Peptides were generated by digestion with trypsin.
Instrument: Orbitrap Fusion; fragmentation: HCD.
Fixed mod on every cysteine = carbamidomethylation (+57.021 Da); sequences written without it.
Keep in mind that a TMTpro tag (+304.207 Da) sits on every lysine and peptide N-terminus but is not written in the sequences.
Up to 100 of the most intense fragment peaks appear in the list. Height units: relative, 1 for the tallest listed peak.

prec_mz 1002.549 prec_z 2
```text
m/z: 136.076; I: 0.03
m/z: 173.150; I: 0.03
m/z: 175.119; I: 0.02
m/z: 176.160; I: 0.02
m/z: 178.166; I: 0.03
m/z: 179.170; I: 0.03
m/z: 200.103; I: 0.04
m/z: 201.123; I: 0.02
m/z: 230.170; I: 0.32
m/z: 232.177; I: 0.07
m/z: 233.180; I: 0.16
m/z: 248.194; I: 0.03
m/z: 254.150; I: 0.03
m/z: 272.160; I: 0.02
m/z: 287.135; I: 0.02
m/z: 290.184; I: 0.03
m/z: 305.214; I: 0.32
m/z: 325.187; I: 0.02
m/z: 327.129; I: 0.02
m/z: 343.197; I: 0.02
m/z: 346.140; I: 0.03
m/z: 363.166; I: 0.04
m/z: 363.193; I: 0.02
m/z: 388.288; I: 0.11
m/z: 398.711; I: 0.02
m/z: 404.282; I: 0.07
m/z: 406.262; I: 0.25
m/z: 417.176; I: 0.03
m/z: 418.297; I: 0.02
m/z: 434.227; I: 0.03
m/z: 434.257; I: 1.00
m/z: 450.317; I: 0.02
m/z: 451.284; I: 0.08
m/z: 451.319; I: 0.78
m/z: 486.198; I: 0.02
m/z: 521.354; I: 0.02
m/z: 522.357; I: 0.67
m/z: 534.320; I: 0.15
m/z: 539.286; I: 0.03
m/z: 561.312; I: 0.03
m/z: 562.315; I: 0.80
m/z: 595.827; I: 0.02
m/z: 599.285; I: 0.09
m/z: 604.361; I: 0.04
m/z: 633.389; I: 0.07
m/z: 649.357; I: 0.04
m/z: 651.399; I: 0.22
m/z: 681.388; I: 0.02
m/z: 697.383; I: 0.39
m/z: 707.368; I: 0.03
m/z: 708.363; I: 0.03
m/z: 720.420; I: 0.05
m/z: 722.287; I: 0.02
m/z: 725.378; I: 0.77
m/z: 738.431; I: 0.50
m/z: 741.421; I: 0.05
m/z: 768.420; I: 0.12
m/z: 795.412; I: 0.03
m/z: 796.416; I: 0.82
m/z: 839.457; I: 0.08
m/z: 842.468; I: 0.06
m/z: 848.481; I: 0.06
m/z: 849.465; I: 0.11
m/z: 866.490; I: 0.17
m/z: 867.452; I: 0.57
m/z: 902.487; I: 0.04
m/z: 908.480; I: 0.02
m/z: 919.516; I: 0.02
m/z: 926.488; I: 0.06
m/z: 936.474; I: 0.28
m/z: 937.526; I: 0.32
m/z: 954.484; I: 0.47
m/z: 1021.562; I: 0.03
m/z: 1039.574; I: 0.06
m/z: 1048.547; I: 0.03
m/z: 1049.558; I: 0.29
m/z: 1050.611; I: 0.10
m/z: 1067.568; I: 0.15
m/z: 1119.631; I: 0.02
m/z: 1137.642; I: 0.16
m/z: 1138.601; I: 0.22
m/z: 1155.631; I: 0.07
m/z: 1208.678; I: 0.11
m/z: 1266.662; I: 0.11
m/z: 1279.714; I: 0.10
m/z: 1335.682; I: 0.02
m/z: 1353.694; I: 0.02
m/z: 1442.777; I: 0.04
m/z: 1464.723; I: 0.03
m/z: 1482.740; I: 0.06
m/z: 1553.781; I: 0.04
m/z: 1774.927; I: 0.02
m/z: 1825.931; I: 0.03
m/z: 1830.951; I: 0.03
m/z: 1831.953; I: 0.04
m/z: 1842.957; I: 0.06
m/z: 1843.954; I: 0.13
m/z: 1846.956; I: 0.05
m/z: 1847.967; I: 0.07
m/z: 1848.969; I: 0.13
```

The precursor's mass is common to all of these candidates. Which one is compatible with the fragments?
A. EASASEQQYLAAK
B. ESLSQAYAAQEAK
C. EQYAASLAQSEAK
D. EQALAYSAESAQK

The answer is C, EQYAASLAQSEAK.

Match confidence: very strong, 99%
What each peak is: 136.08 [immonium Y], 200.10 [internal-AQ], 201.12 [internal-SL], 254.15 [internal-ASL-H2O], 272.16 [internal-ASL], 287.14 [internal-AQS], 305.21 [intact tag], 343.20 [internal-AASL], 363.17 [internal-QYA], 406.26 [a1], 434.26 [b1], 451.32 [y1], 522.36 [y2], 534.32 [a2], 562.32 [b2], 633.39 [y3-H2O], 651.40 [y3], 697.38 [a3], 707.37 [b3-H2O], 720.42 [y4-H2O], 725.38 [b3], 738.43 [y4], 768.42 [a4], 796.42 [b4], 839.46 [a5], 848.48 [y5-H2O], 849.47 [y5-NH3], 866.49 [y5], 867.45 [b5], 919.52 [y6-H2O], 926.49 [a6], 936.47 [b6-H2O], 937.53 [y6], 954.48 [b6], 1039.57 [a7], 1049.56 [b7-H2O], 1050.61 [y7], 1067.57 [b7], 1119.63 [y8-H2O], 1137.64 [y8], 1138.60 [b8], 1208.68 [y9], 1266.66 [b9], 1279.71 [y10], 1335.68 [b10-H2O], 1353.69 [b10], 1442.78 [y11], 1464.72 [b11-H2O], 1482.74 [b11], 1553.78 [b12]